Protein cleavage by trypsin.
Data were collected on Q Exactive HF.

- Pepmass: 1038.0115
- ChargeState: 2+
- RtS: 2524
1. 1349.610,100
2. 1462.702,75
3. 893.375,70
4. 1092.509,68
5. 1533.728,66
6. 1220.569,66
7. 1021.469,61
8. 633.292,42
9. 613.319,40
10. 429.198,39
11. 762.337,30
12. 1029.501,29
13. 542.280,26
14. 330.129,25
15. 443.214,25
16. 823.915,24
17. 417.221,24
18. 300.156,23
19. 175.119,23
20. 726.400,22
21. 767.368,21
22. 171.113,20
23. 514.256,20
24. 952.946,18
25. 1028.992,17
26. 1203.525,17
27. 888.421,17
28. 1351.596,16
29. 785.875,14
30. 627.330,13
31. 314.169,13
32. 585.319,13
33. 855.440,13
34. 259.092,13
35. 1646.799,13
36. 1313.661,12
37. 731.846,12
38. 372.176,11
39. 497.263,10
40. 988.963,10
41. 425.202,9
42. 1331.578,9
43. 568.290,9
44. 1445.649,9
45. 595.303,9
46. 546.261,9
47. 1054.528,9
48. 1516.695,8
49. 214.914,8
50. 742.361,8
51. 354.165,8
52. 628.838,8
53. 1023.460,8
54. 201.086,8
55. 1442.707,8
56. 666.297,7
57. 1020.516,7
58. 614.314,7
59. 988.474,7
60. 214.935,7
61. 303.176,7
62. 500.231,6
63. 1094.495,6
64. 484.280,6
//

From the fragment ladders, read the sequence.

The precursor has m/z 1038.0115 and charge 2+, which gives a neutral mass of 2074.008 Da.

Starting from water plus a proton (19.018), the y series reads from the C-terminus:
y1 175.119: +156.101 = R
y2 303.176: +128.057 = Q
y3 417.221: +114.045 = N
y4 546.261: +129.040 = E
y5 633.292: +87.031 = S
y6 762.337: +129.045 = E
y7 893.375: +131.038 = M
y8 1021.469: +128.094 = K
y9 1092.509: +71.040 = A
y10 1220.569: +128.060 = Q
y11 1349.610: +129.041 = E
y12 1462.702: +113.092 = L/I
y13 1533.728: +71.026 = A
y14 1646.799: +113.071 = L/I
From the last y ion to the intact peptide (MH+): 428.22 = an open gap

In the b series, reading runs from the N-terminus and begins at a proton (1.007):
b2 171.113: +170.106 = a gap (could be A + V, or G + L/I, in either order)
b3 300.156: +129.043 = E
b4 429.198: +129.042 = E
b5 542.280: +113.082 = L/I
b6 613.319: +71.039 = A
b7 726.400: +113.081 = L/I
b8 855.440: +129.040 = E
b10 1054.528: +199.088 = a gap (could be A + Q, in either order)
b12 1313.661: +259.133 = a gap (could be K + M, in either order)
b13 1442.707: +129.046 = E

Putting the steps together: [170.106 Da]EELALEQAKMESENQR. This is not a full sequence. Read L as L or I.

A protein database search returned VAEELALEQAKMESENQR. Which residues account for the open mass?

VA weighs 170.106, for the gap of 170.106.
The peptide's calculated mass is 2074.000 Da.

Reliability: very high
Fragment matches:
* 1349.610 = y11
* 1462.702 = y12
* 893.375 = y7
* 1092.509 = y9
* 1533.728 = y13
* 1220.569 = y10
* 1021.469 = y8
* 633.292 = y5
* 613.319 = b6
* 429.198 = b4
* 762.337 = y6
* 1029.501 = p-NH3++
* 542.280 = b5
* 330.129 = AEE internal
* 443.214 = AEEL internal
* 823.915 = y14++
* 417.221 = y3
* 300.156 = b3
* 175.119 = y1
* 726.400 = b7
* 767.368 = y13++
* 171.113 = b2
* 952.946 = y16++
* 1028.992 = p-H2O++
* 1203.525 = y10-NH3
* 888.421 = y15++
* 314.169 = ELA internal
* 585.319 = a6
* 855.440 = b8
* 259.092 = EE internal
* 1646.799 = y14
* 1313.661 = b12
* 731.846 = y12++
* 372.176 = EEL internal
* 1331.578 = y11-H2O
* 1445.649 = y12-NH3
* 595.303 = b6-H2O
* 546.261 = y4
* 1054.528 = b10
* 1516.695 = y13-NH3
* 354.165 = EEL-H2O internal
* 201.086 = AE internal
* 1442.707 = b13
* 666.297 = y11-H2O++
* 988.474 = y17++
* 303.176 = y2